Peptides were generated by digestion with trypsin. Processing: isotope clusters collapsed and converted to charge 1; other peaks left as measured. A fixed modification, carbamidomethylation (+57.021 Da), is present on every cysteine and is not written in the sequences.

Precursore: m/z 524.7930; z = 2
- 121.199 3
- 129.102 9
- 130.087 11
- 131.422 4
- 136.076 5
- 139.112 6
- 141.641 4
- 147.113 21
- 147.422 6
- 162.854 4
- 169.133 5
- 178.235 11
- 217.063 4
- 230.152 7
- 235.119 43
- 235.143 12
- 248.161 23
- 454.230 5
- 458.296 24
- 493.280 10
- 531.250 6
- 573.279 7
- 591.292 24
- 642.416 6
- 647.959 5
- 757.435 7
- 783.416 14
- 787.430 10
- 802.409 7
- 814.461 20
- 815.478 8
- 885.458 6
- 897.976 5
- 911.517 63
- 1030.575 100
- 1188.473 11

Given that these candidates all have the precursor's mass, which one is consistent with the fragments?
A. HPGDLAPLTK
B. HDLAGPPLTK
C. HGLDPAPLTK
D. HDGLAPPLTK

(A)
Series b and y, matched ions: 9 for A, 5 for B, 5 for C and 5 for D.

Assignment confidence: 99%
Matched peaks: y_9+ 911.517 | b_2+ 235.119 | y_4+ 458.296 | b_6+ 591.292 | y_2+ 248.161 | y_1+ 147.113 | y_8+ 814.461 | b_8-H2O+ 783.416 | y_1-NH3+ 130.087 | y_1-H2O+ 129.102 | y_7+ 757.435 | y_2-H2O+ 230.152 | b_6-H2O+ 573.279 | y_6+ 642.416 | int PGDLA 454.230